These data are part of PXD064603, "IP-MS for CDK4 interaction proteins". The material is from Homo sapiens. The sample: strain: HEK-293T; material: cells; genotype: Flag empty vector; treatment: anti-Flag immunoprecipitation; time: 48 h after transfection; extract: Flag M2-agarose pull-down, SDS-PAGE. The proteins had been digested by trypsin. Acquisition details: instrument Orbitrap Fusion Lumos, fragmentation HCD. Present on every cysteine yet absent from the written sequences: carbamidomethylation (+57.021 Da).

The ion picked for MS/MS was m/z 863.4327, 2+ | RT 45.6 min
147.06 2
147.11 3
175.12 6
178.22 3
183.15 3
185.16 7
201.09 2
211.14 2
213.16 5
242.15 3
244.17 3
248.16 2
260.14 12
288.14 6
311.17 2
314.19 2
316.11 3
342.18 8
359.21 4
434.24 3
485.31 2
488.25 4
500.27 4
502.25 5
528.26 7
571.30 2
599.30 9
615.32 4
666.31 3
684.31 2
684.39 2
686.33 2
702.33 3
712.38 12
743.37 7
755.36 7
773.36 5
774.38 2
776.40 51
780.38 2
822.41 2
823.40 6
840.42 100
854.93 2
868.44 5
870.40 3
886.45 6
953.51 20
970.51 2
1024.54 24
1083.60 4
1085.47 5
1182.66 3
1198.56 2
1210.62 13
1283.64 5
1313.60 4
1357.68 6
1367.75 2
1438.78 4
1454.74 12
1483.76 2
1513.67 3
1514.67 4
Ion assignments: y8 at 840.42, y14^2+ at 776.40, y10 at 1024.54, y9 at 953.51, y11 at 1210.62, y13 at 1454.74, PPFWAL internal at 712.38, PPFWA internal at 599.30, PPF internal at 342.18, y7 at 743.37, b7-H2O at 755.36, PPFW internal at 528.26, b8 at 886.45, y1 at 175.12, y12 at 1357.68, y8-NH3 at 823.40, b7 at 773.36, PFWA internal at 502.25, b8-H2O at 868.44, y4 at 488.25, LP-CO internal at 183.15, b6 at 702.33, LP internal at 211.14, y8-H2O at 822.41, b6-H2O at 684.31, p-NH3^2+ at 854.93
Interpretation: SSPPFWALPPSAPSER
Certainty: confident
Modifications: none
Chemical formula: C80H116N20O23
Calculated monoisotopic mass: 1724.8522 Da
Mass error: -0.8 ppm
Bond coverage: 10 of 15
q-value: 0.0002
Protein: Uncharacterized protein KIAA1671 (KIAA1671, Q9BY89)
Species: Homo sapiens
Order taken from the database: P10-A12, P13-E15